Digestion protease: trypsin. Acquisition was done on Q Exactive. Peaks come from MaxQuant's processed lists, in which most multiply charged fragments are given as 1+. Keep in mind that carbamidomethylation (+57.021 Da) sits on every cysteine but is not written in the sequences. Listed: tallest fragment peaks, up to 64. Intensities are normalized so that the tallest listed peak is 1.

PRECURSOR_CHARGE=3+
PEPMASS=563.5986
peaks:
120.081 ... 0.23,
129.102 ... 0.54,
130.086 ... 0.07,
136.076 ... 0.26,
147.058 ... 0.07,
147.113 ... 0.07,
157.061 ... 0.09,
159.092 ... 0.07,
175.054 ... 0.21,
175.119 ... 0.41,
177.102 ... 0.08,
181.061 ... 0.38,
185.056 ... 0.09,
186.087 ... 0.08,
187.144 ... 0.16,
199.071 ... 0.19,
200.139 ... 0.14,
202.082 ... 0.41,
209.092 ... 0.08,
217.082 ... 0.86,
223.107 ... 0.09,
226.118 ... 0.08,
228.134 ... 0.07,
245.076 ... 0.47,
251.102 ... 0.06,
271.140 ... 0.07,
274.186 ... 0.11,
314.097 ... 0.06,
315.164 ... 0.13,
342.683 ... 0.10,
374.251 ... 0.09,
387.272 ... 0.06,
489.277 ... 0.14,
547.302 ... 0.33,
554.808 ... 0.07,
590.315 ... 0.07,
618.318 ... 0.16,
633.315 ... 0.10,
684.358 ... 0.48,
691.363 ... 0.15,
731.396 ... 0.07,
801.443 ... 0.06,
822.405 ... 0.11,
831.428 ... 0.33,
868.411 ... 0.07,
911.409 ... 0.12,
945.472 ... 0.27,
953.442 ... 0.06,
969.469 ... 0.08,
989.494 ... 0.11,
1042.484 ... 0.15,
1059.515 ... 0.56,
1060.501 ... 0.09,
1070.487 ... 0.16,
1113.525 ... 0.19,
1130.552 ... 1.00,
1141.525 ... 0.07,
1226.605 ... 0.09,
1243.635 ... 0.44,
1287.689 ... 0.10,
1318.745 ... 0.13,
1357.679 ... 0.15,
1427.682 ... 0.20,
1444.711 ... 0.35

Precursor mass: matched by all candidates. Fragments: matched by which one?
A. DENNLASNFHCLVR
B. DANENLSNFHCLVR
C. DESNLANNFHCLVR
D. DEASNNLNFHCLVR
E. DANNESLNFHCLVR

C
Matches (b and y ions) = 10 for A, 8 for B, 14 for C, 10 for D and 8 for E.

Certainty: 99%
Peak identities: 120.081 [imm F]; 175.119 [y1]; 186.087 [int. AN]; 200.139 [int. NL-CO]; 202.082 [int. SN]; 217.082 [a2]; 228.134 [int. NL]; 245.076 [b2]; 274.186 [y2]; 314.097 [b3-H2O]; 315.164 [int. SNL]; 342.683 [y5(2+)]; 387.272 [y3]; 547.302 [y4]; 684.358 [y5]; 831.428 [y6]; 945.472 [y7]; 1042.484 [y8-NH3]; 1059.515 [y8]; 1113.525 [y9-NH3]; 1130.552 [y9]; 1226.605 [y10-NH3]; 1243.635 [y10]; 1357.679 [y11]; 1427.682 [y12-NH3]; 1444.711 [y12]